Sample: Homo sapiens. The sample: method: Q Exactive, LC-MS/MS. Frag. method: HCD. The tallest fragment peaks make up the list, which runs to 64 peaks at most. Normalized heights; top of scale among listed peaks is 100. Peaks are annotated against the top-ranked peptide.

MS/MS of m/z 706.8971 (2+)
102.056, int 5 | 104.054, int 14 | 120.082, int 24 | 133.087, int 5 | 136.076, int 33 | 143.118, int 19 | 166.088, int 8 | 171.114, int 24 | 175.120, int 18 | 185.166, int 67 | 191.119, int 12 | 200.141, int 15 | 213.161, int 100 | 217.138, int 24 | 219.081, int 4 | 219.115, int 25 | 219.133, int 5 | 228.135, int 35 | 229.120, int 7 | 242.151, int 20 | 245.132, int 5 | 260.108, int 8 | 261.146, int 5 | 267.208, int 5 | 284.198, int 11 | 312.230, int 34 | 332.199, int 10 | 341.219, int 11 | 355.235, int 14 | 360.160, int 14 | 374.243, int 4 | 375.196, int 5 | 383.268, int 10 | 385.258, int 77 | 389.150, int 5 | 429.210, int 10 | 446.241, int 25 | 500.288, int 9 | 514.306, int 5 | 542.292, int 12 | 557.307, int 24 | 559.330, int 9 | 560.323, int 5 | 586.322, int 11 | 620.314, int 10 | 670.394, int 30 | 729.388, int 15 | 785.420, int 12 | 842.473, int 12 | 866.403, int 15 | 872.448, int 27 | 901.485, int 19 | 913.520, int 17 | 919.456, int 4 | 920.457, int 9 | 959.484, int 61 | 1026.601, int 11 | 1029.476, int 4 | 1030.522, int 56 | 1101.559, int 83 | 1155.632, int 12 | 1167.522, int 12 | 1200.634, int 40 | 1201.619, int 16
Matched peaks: 143.118: int(VA-CO) | 171.114: int(VA) | 175.120: y1 | 185.166: a2 | 213.161: b2 | 229.120: int(DI) | 242.151: int(VAA) | 284.198: int(LVA) | 312.230: b3 | 355.235: int(LVAA) | 383.268: b4 | 385.258: y3 | 500.288: y4 | 557.307: y5 | 670.394: y6 | 785.420: y7 | 872.448: y8 | 959.484: y9 | 1030.522: y10 | 1101.559: y11 | 1200.634: y12
Hits: {"VLVAASSDIGDPLR": "near certain, 99%"}
Modifications: none
Backbone bonds with an ion: 11 of 13
Observed mass: 1411.780 Da
Looks chimeric with: MQELALSEGALPR (2+), giving 260.108: b2 | 389.150: b3 | 842.473: y8 | 913.520: y9 | 1026.601: y10